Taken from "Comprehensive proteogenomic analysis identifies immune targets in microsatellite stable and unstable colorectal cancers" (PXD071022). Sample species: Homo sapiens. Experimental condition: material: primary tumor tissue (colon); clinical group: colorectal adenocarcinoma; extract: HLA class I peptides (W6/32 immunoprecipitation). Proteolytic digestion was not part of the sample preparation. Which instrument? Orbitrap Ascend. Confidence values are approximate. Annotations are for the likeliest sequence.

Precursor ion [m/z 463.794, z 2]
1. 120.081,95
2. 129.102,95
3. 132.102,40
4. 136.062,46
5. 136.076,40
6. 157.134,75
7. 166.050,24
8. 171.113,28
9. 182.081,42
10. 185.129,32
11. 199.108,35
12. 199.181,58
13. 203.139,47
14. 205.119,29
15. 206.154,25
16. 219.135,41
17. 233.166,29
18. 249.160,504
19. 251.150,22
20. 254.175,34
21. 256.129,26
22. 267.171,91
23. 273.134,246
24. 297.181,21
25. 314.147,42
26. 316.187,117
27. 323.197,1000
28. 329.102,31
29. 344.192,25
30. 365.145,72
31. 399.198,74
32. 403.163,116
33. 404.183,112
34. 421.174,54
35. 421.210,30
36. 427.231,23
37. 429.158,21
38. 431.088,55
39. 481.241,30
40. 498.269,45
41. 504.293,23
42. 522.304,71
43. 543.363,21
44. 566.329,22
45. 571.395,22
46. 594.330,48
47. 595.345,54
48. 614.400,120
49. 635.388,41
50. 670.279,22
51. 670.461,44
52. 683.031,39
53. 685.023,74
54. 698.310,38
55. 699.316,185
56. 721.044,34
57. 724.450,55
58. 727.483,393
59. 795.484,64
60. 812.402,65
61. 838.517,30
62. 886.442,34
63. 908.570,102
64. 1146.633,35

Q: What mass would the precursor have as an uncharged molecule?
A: The value is 925.573 Da, the product of (m/z − 1.00728) and 2.

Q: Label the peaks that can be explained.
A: y1+ 132.102, y2-H2O+ 185.129, y2+ 203.139, y5+ 543.363, y6+ 614.400, b7+ 724.450, y7+ 727.483, b8+ 795.484, y8-NH3+ 838.517

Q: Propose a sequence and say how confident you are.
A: AQLARLAAL
Chance of being right: 0.99
Close rivals: none

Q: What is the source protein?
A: Unconventional myosin-XVB (MYO15B, Q96JP2), residues 2914 to 2922.

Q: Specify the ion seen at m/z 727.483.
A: Peak m/z 727.483 -> y7+: the last 7 residues (LARLAAL), charge 1+.

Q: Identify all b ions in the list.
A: b7 and b8.

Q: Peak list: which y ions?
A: y1, y2, y5, y6 and y7.